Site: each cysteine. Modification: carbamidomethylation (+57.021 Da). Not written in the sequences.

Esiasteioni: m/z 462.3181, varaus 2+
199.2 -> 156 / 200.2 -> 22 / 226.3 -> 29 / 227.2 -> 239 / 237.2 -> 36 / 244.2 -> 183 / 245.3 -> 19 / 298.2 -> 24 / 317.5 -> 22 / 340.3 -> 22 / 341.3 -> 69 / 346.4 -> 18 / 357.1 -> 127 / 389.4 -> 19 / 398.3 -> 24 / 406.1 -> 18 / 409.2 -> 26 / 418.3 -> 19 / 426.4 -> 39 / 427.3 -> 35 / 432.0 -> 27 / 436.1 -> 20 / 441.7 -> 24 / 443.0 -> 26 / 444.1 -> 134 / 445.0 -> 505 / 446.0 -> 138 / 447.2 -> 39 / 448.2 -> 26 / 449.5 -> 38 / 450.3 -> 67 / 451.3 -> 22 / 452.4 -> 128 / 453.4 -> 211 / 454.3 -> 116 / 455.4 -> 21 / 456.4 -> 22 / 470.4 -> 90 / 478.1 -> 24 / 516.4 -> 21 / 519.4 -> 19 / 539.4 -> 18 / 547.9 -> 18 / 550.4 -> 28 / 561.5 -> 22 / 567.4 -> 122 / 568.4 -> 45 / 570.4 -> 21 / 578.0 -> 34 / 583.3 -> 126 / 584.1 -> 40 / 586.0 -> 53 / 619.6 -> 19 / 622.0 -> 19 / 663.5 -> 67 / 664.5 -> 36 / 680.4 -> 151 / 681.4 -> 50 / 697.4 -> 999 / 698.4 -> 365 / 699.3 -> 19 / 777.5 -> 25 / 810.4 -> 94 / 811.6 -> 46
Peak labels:
y2 244.2
y3 357.1
y4 470.4
y5 583.3
y6 697.4
y7 810.4
b2 227.2
b3 341.3
b5 567.4
b7 777.5
y3-NH3 340.3
y4-H2O 452.4
b5-NH3 550.4
b6-NH3 663.5
a2 199.2
b6 or y6-NH3 680.4
precursor-H2O 2+ 453.4
b5 isotope 568.4
b6-NH3 isotope 664.5
y6 isotope 698.4
y7 isotope 811.6
Call: ILNLIIPK [0.99]
Modifications: none | Theoretical neutral mass: 922.6215 Da | Explained intensity: 63% | Taxon: Ceratopteris richardii | Neutral mass: 922.622 Da

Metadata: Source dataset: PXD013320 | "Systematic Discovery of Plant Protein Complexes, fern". The analysed material came from Ceratopteris richardii. Recorded for this sample: run type: fraction series; material: frond extract; extract: native extract, size exclusion chromatography. Digestion of the proteins employed trypsin. Instrument | Orbitrap Fusion. The fragment scans are low resolution (about ±0.5 m/z).